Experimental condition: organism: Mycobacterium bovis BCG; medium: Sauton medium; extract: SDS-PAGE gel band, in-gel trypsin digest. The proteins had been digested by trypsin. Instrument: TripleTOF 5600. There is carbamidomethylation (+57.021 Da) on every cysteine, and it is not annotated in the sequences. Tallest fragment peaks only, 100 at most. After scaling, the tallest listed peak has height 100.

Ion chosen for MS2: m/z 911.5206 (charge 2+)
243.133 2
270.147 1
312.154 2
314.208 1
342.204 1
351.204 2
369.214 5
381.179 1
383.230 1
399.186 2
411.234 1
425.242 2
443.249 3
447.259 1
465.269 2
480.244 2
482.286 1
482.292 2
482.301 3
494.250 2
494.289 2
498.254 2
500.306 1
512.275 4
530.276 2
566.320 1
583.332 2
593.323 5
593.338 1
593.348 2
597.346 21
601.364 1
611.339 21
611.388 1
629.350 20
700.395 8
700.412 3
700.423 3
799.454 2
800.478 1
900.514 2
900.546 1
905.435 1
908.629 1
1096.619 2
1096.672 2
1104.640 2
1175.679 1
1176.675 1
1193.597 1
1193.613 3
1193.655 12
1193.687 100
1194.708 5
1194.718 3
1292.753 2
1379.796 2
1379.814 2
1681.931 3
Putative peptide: TVLESVPPVTVPSEIVR
Assignment confidence: 99%
Modified residues: none; Intensity explained: 69%; Bonds covered: 8 of 16; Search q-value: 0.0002; Order not fixed by the main ion series: T1-L3, P8-V9, P12-R17
Fragment ions: 1193.69 [y11]; 611.34 [b6-H2O]; 597.35 [y11^2+]; 629.35 [b6]; 700.40 [y6]; 512.28 [b5-H2O]; 443.25 [b4]; 1292.75 [y12]; 1104.64 [b11-H2O]; 1096.62 [y10]; 530.28 [b5]; 243.13 [internal-LE]; 1379.80 [y13]; 900.51 [y8]; 799.45 [y7]; 425.24 [b4-H2O]; 1176.68 [y11-NH3]; 314.21 [b3]; 342.20 [internal-VLE]; 1175.68 [y11-H2O]